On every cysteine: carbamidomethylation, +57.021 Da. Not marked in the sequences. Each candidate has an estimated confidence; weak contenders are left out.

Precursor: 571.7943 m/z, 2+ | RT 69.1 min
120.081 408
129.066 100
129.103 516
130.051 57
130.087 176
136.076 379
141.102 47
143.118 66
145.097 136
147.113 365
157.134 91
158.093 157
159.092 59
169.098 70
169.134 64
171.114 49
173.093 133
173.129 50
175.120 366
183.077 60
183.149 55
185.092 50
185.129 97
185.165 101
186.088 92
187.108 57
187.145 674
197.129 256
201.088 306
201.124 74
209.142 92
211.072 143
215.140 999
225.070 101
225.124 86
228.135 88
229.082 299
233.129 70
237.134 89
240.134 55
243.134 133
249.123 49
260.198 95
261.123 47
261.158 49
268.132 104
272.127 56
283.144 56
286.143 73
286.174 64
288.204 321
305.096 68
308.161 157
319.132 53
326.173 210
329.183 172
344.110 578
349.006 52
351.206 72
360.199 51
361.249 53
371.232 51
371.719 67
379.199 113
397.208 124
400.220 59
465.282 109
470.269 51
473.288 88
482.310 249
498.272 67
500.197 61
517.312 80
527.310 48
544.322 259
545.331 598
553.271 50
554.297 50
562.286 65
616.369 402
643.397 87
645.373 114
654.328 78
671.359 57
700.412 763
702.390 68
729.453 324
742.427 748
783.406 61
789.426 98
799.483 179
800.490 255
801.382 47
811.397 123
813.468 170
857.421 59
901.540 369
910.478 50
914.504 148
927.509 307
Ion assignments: 175.12 y1 +R, 360.20 y3 +AN, 473.29 y4 +L, 544.32 y5 +A, 643.40 y6 +V, 700.41 y7 +G, 799.48 y8 +V, 914.50 y9 +D, 229.08 b2 +[+42.0106]-DA, 344.11 b3 +D, 500.20 b5 +VG, 158.09 y1-NH3, 211.07 b2-H2O, 130.05 a1, 201.09 a2, 228.14 internal GVA, 272.13 internal DVG, 286.14 internal ADV
Putative peptide: [+42.0106]-DADVGVALANR, 75%

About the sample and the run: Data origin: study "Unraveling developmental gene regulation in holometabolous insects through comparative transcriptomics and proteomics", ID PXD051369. The sample was obtained from Bombyx mori. Proteins were cut into peptides with trypsin. Run on Orbitrap Exploris 480, fragmented with HCD.